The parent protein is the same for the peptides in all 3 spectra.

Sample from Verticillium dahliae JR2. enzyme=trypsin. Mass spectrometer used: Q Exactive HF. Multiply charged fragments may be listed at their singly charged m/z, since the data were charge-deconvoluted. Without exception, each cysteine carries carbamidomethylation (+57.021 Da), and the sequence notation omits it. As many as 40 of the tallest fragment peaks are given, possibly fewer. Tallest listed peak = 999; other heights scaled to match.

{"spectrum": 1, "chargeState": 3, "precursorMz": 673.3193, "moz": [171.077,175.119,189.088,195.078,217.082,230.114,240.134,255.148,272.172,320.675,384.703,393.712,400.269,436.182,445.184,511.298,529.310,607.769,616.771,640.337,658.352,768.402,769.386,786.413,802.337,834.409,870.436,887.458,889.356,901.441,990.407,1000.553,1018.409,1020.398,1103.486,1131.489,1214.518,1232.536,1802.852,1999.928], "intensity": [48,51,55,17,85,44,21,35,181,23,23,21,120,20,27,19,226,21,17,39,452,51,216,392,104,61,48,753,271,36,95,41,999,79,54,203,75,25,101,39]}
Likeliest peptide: TDANRDTDEITQEEKPR
Probability correct: 99%
Assigned peaks: 1018.409: b9 | 887.458: y7 | 658.352: y5 | 786.413: y6 | 889.356: b8 | 529.310: y4 | 769.386: y6-NH3 | 1131.489: b10 | 272.172: y2 | 400.269: y3 | 990.407: a9 | 217.082: b2 | 1214.518: b11-H2O | 189.088: a2 | 175.119: y1 | 768.402: y6-H2O | 870.436: y7-NH3 | 230.114: int(TQ) | 1000.553: y8 | 640.337: y5-H2O | 901.441: y15++ | 255.148: y2-NH3 | 445.184: b8++ | 1232.536: b11 | 320.675: y5-H2O++ | 384.703: y6-H2O++ | 393.712: y6++ | 607.769: b11-H2O++ | 436.182: b8-H2O++ | 511.298: y4-H2O | 616.771: b11++

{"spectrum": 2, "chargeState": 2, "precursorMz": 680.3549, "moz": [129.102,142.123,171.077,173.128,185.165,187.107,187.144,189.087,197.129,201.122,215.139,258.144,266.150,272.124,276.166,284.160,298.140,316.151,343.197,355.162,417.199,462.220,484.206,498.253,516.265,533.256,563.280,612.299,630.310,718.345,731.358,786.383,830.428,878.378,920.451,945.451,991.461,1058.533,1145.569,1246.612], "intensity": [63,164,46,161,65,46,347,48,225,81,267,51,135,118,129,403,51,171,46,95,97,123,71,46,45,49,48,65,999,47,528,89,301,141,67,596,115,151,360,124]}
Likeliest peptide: ITSLDVTPAGEEK
Probability correct: 99%
Assigned peaks: 630.310: y6 | 945.451: y9 | 731.358: y7 | 284.160: b3-H2O | 1145.569: y11 | 187.144: a2 | 830.428: y8 | 215.139: b2 | 197.129: b2-H2O | 316.151: int(SLD) | 173.128: int(SL-CO) | 1058.533: y10 | 1246.612: y12 | 462.220: y4 | 417.199: int(TSLD) | 355.162: int(PAGE) | 201.122: int(SL) | 484.206: int(PAGEE) | 612.299: y6-H2O | 129.102: y1-H2O | 298.140: int(SLD-H2O) | 258.144: y2-H2O | 533.256: y5 | 189.087: int(TS) | 171.077: int(TS-H2O)

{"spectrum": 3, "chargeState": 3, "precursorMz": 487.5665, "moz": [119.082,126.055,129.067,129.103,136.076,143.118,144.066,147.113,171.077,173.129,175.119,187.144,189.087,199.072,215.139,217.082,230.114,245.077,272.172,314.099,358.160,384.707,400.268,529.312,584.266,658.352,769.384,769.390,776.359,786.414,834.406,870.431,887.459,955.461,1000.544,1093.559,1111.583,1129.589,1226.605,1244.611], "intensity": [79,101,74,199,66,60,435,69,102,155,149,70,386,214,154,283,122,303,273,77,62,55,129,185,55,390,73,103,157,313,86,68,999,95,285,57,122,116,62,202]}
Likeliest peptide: DTDEITQEEKPR
Probability correct: 99%
Assigned peaks: 887.459: y7 | 658.352: y5 | 189.087: a2 | 786.414: y6 | 245.077: int(DE) | 1000.544: y8 | 217.082: b2 | 272.172: y2 | 199.072: b2-H2O | 1244.611: y10 | 529.312: y4 | 215.139: int(IT) | 175.119: y1 | 400.268: y3 | 1111.583: y9-H2O | 230.114: int(TQ) | 1129.589: y9 | 314.099: b3-H2O | 769.384: y6-NH3 | 187.144: int(IT-CO) | 870.431: y7-NH3 | 358.160: int(DEI) | 1226.605: y10-H2O | 384.707: y6-H2O++

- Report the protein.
  RRM domain-containing protein (BJF96_g6630, A0A2J8E3J2).

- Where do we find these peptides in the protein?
  ITSLDVTPAGEEK (30-42), TDANRDTDEITQEEKPR (89-105), DTDEITQEEKPR (94-105).

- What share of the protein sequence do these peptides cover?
  Covered: 30 of 276 residues = 11%.